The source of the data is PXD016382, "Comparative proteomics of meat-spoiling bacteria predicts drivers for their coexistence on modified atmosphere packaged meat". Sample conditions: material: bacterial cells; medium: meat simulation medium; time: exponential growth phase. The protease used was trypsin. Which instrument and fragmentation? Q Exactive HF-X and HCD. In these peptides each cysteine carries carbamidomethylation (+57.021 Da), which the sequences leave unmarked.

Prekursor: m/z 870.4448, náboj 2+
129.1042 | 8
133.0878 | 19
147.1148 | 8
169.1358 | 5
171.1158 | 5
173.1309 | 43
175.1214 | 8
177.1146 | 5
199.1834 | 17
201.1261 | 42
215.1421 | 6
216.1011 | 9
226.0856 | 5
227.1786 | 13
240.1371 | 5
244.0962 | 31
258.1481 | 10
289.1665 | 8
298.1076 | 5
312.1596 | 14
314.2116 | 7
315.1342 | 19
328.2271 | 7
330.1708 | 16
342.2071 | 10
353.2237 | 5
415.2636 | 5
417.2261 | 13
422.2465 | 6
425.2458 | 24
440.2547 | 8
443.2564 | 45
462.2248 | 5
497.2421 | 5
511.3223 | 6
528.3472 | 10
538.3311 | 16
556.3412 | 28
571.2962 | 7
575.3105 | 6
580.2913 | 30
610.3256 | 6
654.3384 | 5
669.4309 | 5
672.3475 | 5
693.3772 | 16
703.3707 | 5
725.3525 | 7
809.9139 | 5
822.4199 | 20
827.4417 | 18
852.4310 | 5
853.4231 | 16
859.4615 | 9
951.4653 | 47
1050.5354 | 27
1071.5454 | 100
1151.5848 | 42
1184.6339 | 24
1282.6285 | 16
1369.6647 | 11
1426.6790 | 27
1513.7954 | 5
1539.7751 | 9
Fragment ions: 171.1158 is internal LG, 173.1309 is a2, 175.1214 is y1, 199.1834 is internal IL-CO, 201.1261 is b2, 227.1786 is internal IL, 240.1371 is internal LGS-H2O, 258.1481 is internal LGS, 289.1665 is y2, 312.1596 is internal TVE-H2O, 314.2116 is b3, 330.1708 is internal TVE, 353.2237 is b4-H2O, 417.2261 is y3, 440.2547 is b5-H2O, 571.2962 is b6-H2O, 580.2913 is y4, 672.3475 is b7-H2O, 693.3772 is y5, 822.4199 is y6, 951.4653 is y7, 1050.5354 is y8, 1151.5848 is y9, 1282.6285 is y10, 1369.6647 is y11, 1426.6790 is y12, 1539.7751 is y13
Candidates:
#1 SILGSMTVEEIYQNR [very high, 99%]
Precursor mass error: +10.9 ppm
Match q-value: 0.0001
Neutral mass: 1738.875 Da
Order not shown by the fragments: S1-I2